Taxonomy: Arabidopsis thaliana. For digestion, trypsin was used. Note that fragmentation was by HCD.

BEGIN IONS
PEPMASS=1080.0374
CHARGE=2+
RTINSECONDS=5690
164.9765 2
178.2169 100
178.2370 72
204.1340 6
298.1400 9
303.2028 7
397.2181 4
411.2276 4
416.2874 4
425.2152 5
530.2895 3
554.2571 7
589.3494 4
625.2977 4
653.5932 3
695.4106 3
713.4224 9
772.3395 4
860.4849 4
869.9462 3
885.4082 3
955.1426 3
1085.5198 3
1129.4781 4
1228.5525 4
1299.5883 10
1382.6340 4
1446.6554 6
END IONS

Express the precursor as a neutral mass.
Computed: 2158.060 Da. Method: (m/z − 1.00728) × 2.

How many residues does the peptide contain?
Length: 20 residues.

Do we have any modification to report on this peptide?
Yes. On the peptide: oxidation on M7.

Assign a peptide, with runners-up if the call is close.
TSVHEAM(ox)LEDVAFPAEIVGK (prob. 0.99)

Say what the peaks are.
204.1340 is y2+, 303.2028 is y3+, 416.2874 is y4+, 713.4224 is y7+, 860.4849 is y8+, 425.2152 is b4+, 554.2571 is b5+, 625.2977 is b6+, 885.4082 is b8+, 1129.4781 is b10+, 1228.5525 is b11+, 1299.5883 is b12+, 1446.6554 is b13+, 695.4106 is y7-H2O+, 397.2181 is a4+, 298.1400 is internal-PAE

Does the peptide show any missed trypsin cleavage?
There are none.

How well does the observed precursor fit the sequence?
Error in ppm: -0.6 (calculated m/z 1080.0381).

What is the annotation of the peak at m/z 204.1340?
m/z 204.1340, ion y2+, the last 2 residues (GK), charge 1+.

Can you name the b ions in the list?
b4, b5, b6, b8, b10, b11, b12 and b13.